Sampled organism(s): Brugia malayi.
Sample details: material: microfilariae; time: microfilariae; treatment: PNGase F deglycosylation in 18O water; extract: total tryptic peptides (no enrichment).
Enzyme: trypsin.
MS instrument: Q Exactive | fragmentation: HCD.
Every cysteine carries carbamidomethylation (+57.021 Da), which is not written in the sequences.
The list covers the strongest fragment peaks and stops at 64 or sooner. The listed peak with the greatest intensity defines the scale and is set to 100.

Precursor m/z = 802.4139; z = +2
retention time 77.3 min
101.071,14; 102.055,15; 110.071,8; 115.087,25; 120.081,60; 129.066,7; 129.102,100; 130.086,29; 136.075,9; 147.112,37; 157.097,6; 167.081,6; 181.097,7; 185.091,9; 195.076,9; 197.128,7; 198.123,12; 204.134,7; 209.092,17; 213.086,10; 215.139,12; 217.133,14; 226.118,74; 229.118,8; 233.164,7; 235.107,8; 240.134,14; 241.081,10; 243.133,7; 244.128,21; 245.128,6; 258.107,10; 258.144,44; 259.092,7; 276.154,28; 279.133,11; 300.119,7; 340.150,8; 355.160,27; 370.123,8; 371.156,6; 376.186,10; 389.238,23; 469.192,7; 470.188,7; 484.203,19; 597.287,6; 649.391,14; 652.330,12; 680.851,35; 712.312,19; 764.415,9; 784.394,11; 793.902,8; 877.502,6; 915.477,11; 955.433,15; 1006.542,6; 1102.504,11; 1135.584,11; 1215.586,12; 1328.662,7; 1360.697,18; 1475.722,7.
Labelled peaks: 147.112 (y1 +K); 276.154 (y2 +E); 389.238 (y3 +I); 649.391 (y5 +FI); 764.415 (y6 +D); 877.502 (y7 +L); 1006.542 (y8 +E); 1135.584 (y9 +E); 1360.697 (y11 +PQ); 680.851 (y11++); 1475.722 (y12 +D); 244.128 (b2 +KD); 955.433 (b8); 1102.504 (b9 +F); 1215.586 (b10 +I); 1328.662 (b11 +I); 129.102 (y1-H2O); 130.086 (y1-NH3); 258.144 (y2-H2O); 226.118 (b2-H2O); 355.160 (b6-H2O++); 793.902 (precursor-NH3++); 185.091 (int(DP-CO)); 213.086 (int(DP)); 215.139 (int(EL-CO)); 229.118 (int(LD)); 241.081 (int(EE-H2O)); 243.133 (int(EL)); 258.107 (int(QE)); 259.092 (int(EE)); 376.186 (int(LDF)); 470.188 (int(DPQE)); 484.203 (int(PQEE)); 597.287 (int(PQEEL)); 712.312 (int(PQEELD)); 101.071 (imm. Q); 102.055 (imm. E); 120.081 (imm. F)
Proposed peptide: KDPQEELDFIIEK (prob. 0.99)
PTMs: none; Monoisotopic mass: 1602.8141 Da; Mass error: -0.5 ppm; Protein match: Bm2512 (bma-tppp-1, A0A0J9Y5E9); Residues: 105-117; Organism: Brugia malayi